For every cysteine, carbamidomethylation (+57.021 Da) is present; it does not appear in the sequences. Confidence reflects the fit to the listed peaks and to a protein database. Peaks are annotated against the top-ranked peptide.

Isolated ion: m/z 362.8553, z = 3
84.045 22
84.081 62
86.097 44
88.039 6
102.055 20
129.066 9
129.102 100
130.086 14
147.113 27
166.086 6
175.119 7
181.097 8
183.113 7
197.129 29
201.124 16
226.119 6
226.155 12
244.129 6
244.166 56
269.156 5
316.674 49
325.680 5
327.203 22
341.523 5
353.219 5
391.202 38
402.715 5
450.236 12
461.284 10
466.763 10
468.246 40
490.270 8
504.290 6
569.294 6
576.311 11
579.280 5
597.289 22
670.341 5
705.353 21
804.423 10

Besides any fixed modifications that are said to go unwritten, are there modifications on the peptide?
Yes - cyclisation to pyroglutamate on the N-terminus and oxidation on M7.

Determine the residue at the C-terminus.
K, that is, lysine.

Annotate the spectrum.
147.113 y_1 +K, 244.166 y_2 +P, 391.202 y_3 +M[+15.9949], 490.270 y_4 +V, 353.219 b_3 +[-18.0106]-EIK, 468.246 b_4 +D, 597.289 b_5 +E, 129.102 y_1-18, 130.086 y_1-17, 226.155 y_2-18, 327.203 y_3-64, 670.341 y_6-64, 450.236 b_4-18, 579.280 b_5-18, 84.045 a_1, 197.129 a_2, 569.294 a_5, 341.523 precursor-64(3+), 244.129 int KD, 84.081 K-17 immonium, 86.097 L/I immonium, 88.039 D immonium, 102.055 E immonium

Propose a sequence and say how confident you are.
[-18.0106]-EIKDEVM[+15.9949]PK (prob. 99%)